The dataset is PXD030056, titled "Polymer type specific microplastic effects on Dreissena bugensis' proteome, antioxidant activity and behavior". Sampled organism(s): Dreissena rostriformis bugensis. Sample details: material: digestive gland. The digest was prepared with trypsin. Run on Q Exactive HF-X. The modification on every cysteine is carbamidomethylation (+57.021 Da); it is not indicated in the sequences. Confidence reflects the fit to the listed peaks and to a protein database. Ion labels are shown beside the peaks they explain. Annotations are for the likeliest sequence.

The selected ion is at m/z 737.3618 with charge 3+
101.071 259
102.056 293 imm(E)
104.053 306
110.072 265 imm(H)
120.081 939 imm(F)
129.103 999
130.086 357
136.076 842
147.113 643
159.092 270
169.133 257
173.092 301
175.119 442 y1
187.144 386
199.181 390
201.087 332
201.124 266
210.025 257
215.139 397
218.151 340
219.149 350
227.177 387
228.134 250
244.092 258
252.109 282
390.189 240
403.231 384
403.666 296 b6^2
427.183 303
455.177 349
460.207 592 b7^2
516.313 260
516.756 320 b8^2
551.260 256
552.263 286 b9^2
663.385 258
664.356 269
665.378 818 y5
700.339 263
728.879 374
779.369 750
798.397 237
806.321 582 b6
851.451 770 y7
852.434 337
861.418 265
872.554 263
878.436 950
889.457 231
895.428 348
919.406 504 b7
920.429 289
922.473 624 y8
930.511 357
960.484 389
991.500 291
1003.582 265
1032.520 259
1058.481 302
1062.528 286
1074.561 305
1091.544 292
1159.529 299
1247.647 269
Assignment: CHEHIEILANAAGEPVFFR
Probability correct: 0.90
Molecular formula: C99H148N28O28S
Share of listed intensity explained: 27%
Neutral mass: 2209.064 Da
Stretches of unproven order: C1-E6, N10-A11, G13-E14, P15-F18